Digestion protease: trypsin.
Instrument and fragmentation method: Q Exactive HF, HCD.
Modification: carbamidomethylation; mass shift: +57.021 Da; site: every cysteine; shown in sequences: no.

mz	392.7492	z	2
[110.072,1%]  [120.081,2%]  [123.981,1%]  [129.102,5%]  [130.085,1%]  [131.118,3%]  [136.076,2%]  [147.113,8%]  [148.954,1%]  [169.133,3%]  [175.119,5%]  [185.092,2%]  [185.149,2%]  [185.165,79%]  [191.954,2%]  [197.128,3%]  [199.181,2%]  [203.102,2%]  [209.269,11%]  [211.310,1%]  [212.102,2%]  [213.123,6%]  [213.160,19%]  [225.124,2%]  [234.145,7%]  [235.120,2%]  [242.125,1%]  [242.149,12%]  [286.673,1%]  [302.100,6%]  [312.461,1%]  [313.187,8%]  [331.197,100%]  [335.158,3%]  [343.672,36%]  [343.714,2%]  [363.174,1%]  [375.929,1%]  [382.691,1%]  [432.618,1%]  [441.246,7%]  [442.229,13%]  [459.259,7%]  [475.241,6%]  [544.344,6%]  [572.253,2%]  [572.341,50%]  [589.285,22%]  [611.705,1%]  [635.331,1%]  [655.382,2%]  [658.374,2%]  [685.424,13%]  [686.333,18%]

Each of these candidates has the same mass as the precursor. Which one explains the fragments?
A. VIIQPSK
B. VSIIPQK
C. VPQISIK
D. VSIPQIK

Answer: A (VIIQPSK). Matching the b and y ions to the spectrum gives 8 for A, 2 for B, 3 for C and 2 for D.

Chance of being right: 99%
Fragment ions:
129.102  y1-H2O
130.085  y1-NH3
147.113  y1
185.092  internal PS
185.165  a2
213.160  b2
234.145  y2
242.149  internal IQ
286.673  y5++
313.187  y3-H2O
331.197  y3
441.246  y4-H2O
442.229  y4-NH3
459.259  y4
572.341  y5
685.424  y6